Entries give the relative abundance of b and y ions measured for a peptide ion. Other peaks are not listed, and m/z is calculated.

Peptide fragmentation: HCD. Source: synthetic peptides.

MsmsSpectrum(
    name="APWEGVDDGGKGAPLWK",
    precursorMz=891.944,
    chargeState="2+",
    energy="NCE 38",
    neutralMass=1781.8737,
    ions=[(147.113,22,"y1"),(169.097,68,"b2"),(333.192,85,"y2"),(355.176,32,"b3"),(446.276,9,"y3"),(484.219,23,"b4"),(543.329,100,"y4"),(614.366,10,"y5"),(640.309,3,"b6"),(671.388,34,"y6"),(755.336,3,"b7"),(799.482,8,"y7"),(856.504,6,"y8"),(913.525,23,"y9"),(984.406,4,"b10"),(1028.552,13,"y10"),(1143.579,13,"y11"),(1169.522,5,"b12"),(1240.559,3,"b13"),(1242.648,3,"y12"),(1299.669,11,"y13"),(1428.712,6,"y14")]
)

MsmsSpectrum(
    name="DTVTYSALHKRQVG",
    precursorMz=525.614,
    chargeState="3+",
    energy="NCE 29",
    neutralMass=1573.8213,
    ions=[(217.082,19,"b2"),(303.166,1,"y3"),(316.150,2,"b3"),(362.714,2,"y6++"),(417.198,2,"b4"),(419.256,1,"y7++"),(454.775,3,"y8++"),(459.267,3,"y4"),(498.291,14,"y9++"),(579.823,33,"y10++"),(587.362,4,"y5"),(630.346,100,"y11++"),(679.881,63,"y12++"),(724.421,7,"y6"),(730.404,1,"y13++"),(837.505,2,"y7"),(908.542,1,"y8"),(995.574,2,"y9"),(1158.638,1,"y10")]
)

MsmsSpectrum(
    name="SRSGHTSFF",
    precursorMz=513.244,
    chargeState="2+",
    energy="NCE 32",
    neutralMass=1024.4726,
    ions=[(166.086,28,"y1"),(263.130,14,"b5++"),(313.155,26,"y2"),(313.654,32,"b6++"),(348.161,100,"y6++"),(357.170,50,"b7++"),(388.194,3,"b4"),(400.187,2,"y3"),(430.704,16,"b8++"),(525.253,32,"b5"),(626.300,10,"b6"),(695.315,16,"y6"),(713.333,19,"b7"),(860.401,7,"b8")]
)

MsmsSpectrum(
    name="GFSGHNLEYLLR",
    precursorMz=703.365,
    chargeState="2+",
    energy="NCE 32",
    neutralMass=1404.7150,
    ions=[(175.119,44,"y1"),(205.097,28,"b2"),(288.203,15,"y2"),(292.129,6,"b3"),(349.151,1,"b4"),(357.172,2,"b7++"),(401.287,15,"y3"),(421.693,1,"b8++"),(486.210,29,"b5"),(503.225,3,"b9++"),(529.293,70,"y8++"),(557.804,29,"y9++"),(559.767,1,"b10++"),(564.350,43,"y4"),(600.253,19,"b6"),(601.320,60,"y10++"),(616.309,1,"b11++"),(674.854,12,"y11++"),(693.393,49,"y5"),(713.337,9,"b7"),(806.477,53,"y6"),(842.379,8,"b8"),(920.520,100,"y7"),(1005.442,7,"b9"),(1057.579,17,"y8"),(1114.600,18,"y9"),(1118.526,6,"b10"),(1201.632,21,"y10"),(1231.611,2,"b11")]
)

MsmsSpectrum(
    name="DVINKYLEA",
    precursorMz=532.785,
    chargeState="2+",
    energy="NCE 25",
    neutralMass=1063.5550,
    ions=[(215.103,73,"b2"),(219.098,16,"y2"),(328.187,12,"b3"),(332.182,4,"y3"),(367.198,2,"b6++"),(423.740,3,"b7++"),(425.737,34,"y7++"),(442.230,4,"b4"),(475.271,1,"y8++"),(488.261,9,"b8++"),(495.245,3,"y4"),(570.325,6,"b5"),(623.340,13,"y5"),(733.388,28,"b6"),(737.383,66,"y6"),(846.472,45,"b7"),(850.467,100,"y7"),(975.515,15,"b8")]
)

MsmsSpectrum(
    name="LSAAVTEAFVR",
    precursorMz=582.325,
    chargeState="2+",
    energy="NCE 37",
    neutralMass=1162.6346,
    ions=[(175.119,23,"y1"),(201.123,23,"b2"),(272.160,21,"b3"),(274.187,7,"y2"),(311.171,3,"y5++"),(343.198,15,"b4"),(361.695,1,"y6++"),(421.256,7,"y3"),(442.266,1,"b5"),(492.293,33,"y4"),(621.336,26,"y5"),(722.383,100,"y6"),(821.452,57,"y7"),(892.489,37,"y8"),(963.526,37,"y9"),(1050.558,29,"y10")]
)

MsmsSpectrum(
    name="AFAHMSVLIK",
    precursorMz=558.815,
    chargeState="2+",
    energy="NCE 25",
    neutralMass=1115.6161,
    ions=[(147.113,42,"y1"),(219.113,34,"b2"),(260.197,19,"y2"),(290.150,7,"b3"),(373.281,3,"y3"),(414.244,66,"y7++"),(427.209,19,"b4"),(429.221,3,"b8++"),(449.763,100,"y8++"),(472.349,2,"y4"),(523.297,25,"y9++"),(645.281,3,"b6"),(690.422,32,"y6"),(744.350,15,"b7"),(827.481,30,"y7"),(857.434,53,"b8"),(898.518,33,"y8"),(970.518,30,"b9")]
)

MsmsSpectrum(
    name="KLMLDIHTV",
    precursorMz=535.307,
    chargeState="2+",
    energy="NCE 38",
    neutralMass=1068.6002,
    ions=[(110.071,100,"H immonium"),(118.086,6,"y1"),(219.134,20,"y2"),(242.186,10,"b2"),(356.193,40,"y3"),(373.227,4,"b3"),(426.244,3,"b7++"),(469.277,11,"y4"),(486.311,3,"b4"),(584.304,12,"y5"),(601.338,17,"b5"),(697.388,10,"y6"),(714.422,19,"b6"),(828.428,12,"y7"),(851.481,3,"b7"),(941.512,6,"y8")]
)

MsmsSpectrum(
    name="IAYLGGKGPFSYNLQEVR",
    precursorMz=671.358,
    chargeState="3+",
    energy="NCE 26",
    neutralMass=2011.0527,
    ions=[(175.119,6,"y1"),(185.128,32,"b2"),(266.148,1,"y4++"),(274.187,7,"y2"),(322.690,1,"y5++"),(348.192,32,"b3"),(379.711,1,"y6++"),(403.230,6,"y3"),(461.243,1,"y7++"),(461.276,5,"b4"),(518.297,1,"b5"),(531.289,16,"y4"),(546.298,1,"b11++"),(626.820,1,"y10++"),(627.830,1,"b12++"),(644.373,12,"y5"),(655.330,3,"y11++"),(684.851,2,"b13++"),(703.414,1,"b7"),(719.378,4,"y12++"),(741.393,3,"b14++"),(747.889,10,"y13++"),(758.416,17,"y6"),(760.435,1,"b8"),(776.399,100,"y14++"),(805.422,1,"b15++"),(832.941,50,"y15++"),(869.944,1,"b16++"),(914.473,87,"y16++"),(921.479,7,"y7"),(949.992,35,"y17++"),(1004.556,1,"b10"),(1008.511,6,"y8"),(1091.588,2,"b11"),(1155.579,1,"y9"),(1252.632,5,"y10"),(1254.652,1,"b12"),(1309.654,12,"y11"),(1368.695,1,"b13"),(1551.791,1,"y14")]
)

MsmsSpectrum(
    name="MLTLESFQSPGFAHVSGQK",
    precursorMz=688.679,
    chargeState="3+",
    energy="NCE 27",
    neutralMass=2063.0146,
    ions=[(147.113,7,"y1"),(245.132,34,"b2"),(332.193,5,"y3"),(346.180,25,"b3"),(419.225,14,"y4"),(514.270,29,"y10++"),(518.293,8,"y5"),(557.786,26,"y11++"),(588.306,8,"b5"),(621.815,14,"y12++"),(655.352,11,"y6"),(695.349,28,"y13++"),(726.389,8,"y7"),(738.865,71,"y14++"),(803.386,68,"y15++"),(859.928,43,"y16++"),(873.458,2,"y8"),(910.452,100,"y17++"),(930.479,7,"y9"),(966.994,12,"y18++"),(1027.532,58,"y10"),(1114.564,30,"y11"),(1242.623,7,"y12"),(1476.723,2,"y14")]
)

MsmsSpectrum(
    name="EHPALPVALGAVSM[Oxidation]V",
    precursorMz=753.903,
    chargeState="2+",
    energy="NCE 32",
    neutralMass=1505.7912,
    ions=[(118.086,1,"y1"),(265.122,65,"y2"),(267.109,75,"b2"),(352.154,100,"y3"),(364.162,4,"b3"),(372.706,3,"b7++"),(408.224,21,"b8++"),(435.199,29,"b4"),(451.222,13,"y4"),(464.766,28,"b9++"),(493.277,90,"b10++"),(522.259,3,"y5"),(528.795,27,"b11++"),(548.283,77,"b5"),(578.330,5,"b12++"),(579.281,8,"y6"),(621.846,4,"b13++"),(645.336,4,"b6"),(692.365,6,"y7"),(744.404,15,"b7"),(763.402,3,"y8"),(815.441,40,"b8"),(928.525,25,"b9"),(959.523,7,"y10"),(985.547,16,"b10"),(1056.584,45,"b11"),(1155.652,24,"b12"),(1240.697,2,"y13"),(1242.684,5,"b13")]
)